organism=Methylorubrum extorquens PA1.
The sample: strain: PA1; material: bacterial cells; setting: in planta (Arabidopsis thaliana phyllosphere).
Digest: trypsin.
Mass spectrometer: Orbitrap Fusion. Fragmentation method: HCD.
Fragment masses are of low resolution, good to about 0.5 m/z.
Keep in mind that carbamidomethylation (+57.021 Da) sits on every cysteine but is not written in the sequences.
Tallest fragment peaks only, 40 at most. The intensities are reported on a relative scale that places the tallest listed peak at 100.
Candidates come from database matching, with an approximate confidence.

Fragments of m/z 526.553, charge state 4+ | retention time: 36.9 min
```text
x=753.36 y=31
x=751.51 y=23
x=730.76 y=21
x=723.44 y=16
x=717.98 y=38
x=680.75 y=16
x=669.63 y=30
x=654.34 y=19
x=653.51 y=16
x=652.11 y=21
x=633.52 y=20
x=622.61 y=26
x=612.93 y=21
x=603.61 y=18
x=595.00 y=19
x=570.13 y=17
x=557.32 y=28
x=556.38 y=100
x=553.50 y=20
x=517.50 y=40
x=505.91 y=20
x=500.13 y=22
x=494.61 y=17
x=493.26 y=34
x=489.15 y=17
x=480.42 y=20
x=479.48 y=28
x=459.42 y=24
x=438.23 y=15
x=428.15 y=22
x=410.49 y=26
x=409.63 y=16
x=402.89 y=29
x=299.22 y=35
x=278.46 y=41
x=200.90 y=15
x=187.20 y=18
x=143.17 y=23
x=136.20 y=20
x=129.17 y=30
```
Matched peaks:
- 129.17: y1-H2O
- 143.17: b1
- 299.22: b2
- 459.42: y4
- 489.15: b9++
- 500.13: y9++
- 553.50: b10++
- 556.38: y5
- 557.32: y5 M+1
- 595.00: b11-H2O++
- 612.93: y11++
- 669.63: y6
- 717.98: b13++
- 751.51: b7
Candidates, best first: {"(+43.01)-VRPGAQVKPETVELPPSKK": 0.75}
Neutral mass: 2102.183 Da